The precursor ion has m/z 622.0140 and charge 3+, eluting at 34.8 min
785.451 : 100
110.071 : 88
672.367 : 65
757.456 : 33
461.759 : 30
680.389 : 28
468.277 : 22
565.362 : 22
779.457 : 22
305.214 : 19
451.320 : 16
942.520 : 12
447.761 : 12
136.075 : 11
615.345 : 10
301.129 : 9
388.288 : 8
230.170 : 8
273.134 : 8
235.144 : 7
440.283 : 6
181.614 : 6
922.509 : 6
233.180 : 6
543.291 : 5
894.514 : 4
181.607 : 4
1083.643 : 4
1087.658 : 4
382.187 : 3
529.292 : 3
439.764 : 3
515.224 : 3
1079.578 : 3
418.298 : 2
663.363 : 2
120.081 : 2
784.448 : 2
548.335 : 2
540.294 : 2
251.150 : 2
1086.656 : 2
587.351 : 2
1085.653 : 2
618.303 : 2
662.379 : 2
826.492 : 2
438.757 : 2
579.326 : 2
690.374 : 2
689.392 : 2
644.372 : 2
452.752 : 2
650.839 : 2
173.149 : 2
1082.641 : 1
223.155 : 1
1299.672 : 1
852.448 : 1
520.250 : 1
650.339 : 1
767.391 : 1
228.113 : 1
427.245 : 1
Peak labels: 451.320 = y(1) +K[TMTpro]; 565.362 = y(2) +N; 680.389 = y(3) +D; 779.457 = y(4) +V; 942.520 = y(5) +Y; 1079.578 = y(6) +H; 540.294 = y(6)^2+; 468.277 = b(1) +[TMTpro]-Y; 615.345 = b(2) +F; 672.367 = b(3) +G; 785.451 = b(4) +L; 922.509 = b(5) +H; 461.759 = b(5)^2+; 543.291 = b(6)^2+ +Y; 1299.672 = b(8) +VD; 650.339 = b(8)^2+; 548.335 = y(2)-17; 662.379 = y(3)-18; 663.363 = y(3)-17; 690.374 = y(9)-17^2+; 452.752 = b(5)-18^2+; 440.283 = a(1); 587.351 = a(2); 644.372 = a(3); 757.456 = a(4); 894.514 = a(5); 223.155 = internal LH-28; 251.150 = internal LH; 273.134 = internal HY-28; 301.129 = internal HY; 515.224 = internal HYVD; 110.071 = immonium H; 120.081 = immonium F; 136.075 = immonium Y; 305.214 = whole tag; 650.839 = b(8)^2+ M+1
Proposed peptides:
- [TMTpro]-YFGLHYVDNK[TMTpro] - 99%
Modifications: a TMTpro tag on the N-terminus and a TMTpro tag on K10
Monoisotopic mass: 1863.0176 Da
Error: +1.4 ppm
Matched intensity: 85%
Bond coverage: 9 of 9
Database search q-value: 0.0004
Taxon: Homo sapiens
Observed mass: 1863.020 Da
Stretches of unproven order: none

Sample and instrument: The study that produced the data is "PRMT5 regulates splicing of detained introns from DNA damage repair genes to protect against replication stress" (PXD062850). This one is from Homo sapiens. Sample details: material: Merkel cell carcinoma cells. Digest: trypsin. Instrument and fragmentation method: Orbitrap Eclipse, HCD.